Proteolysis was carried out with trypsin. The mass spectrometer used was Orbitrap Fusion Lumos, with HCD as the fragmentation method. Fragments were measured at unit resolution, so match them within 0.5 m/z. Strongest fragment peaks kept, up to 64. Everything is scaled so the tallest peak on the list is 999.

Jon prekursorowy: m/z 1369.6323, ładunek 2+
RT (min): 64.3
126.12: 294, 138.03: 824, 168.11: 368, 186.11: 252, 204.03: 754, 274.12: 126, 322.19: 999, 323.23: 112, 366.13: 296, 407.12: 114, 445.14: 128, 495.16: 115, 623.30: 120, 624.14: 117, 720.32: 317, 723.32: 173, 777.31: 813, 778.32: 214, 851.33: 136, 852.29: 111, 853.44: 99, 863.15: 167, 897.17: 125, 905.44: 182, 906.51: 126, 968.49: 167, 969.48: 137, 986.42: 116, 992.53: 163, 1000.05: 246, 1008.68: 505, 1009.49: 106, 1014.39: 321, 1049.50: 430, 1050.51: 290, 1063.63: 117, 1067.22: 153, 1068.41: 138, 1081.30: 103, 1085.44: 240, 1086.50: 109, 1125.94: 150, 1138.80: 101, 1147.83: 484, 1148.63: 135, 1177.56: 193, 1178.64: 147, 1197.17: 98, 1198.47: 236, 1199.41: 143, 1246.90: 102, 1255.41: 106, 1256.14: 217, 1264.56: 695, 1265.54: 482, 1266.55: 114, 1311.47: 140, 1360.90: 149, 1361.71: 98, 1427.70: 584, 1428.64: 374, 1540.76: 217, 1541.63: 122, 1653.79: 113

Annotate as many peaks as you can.
y2+ 322.19; b4+ 445.14; y5+ 623.30; y6+ 720.32; b6+ 723.32; y7+ 777.31; y7+ isotope 778.32; b7+ 851.33; y16++ 863.15; y8+ 905.44; y8+ isotope 906.51; a8+ 986.42; y9+ 992.53; y18++ 1008.68; b8+ 1014.39; y10+ 1049.50; y10+ isotope 1050.51; b9+ 1085.44; b9+ isotope 1086.50; y20++ 1147.83; y11+ 1177.56; y11+ isotope 1178.64; b10+ 1198.47; b10+ isotope 1199.41; y12+ 1264.56; y12+ isotope 1265.54; b11+ 1311.47; parent-H2O++ 1360.90; y13+ 1427.70; y13+ isotope 1428.64; y14+ 1540.76; y14+ isotope 1541.63; y15+ 1653.79

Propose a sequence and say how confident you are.
VETDYDQYALLYSQGSKGPGEDFR
Probability correct: 0.99
Runners-up: none close

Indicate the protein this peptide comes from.
Prostaglandin-H2 D-isomerase (PTGDS, P41222), residues 121 to 144.